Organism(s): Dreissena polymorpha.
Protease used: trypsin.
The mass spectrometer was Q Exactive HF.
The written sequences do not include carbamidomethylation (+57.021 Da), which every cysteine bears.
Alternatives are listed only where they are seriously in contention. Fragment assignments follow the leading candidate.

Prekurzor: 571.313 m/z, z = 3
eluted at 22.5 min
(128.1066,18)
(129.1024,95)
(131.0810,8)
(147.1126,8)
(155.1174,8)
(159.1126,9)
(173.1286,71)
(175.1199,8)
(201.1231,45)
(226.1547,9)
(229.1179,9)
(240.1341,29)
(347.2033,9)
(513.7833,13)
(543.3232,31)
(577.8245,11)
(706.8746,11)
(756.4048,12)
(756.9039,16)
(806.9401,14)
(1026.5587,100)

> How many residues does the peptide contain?
The peptide has 15 residues.

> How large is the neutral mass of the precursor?
1710.917 Da, calculated as (m/z − 1.00728) × 3.

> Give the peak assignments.
175.1199	y1+ +R
347.2033	y3+ +AT
543.3232	y5+ +PV
1026.5587	y9+
513.7833	y9++
577.8245	y10++ +K
706.8746	y12++ +EE
756.4048	y13++ +V
806.9401	y14++ +T
201.1231	b2+ +VT
173.1286	a2+
226.1547	int. KP
229.1179	int. VE
756.9039	y13++ isotope

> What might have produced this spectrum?
VTVEEKPKEEPVATR - 99%

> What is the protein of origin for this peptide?
non-specific serine/threonine protein kinase (DPMN_004239, A0A9D4MPZ4), residues 166 to 180.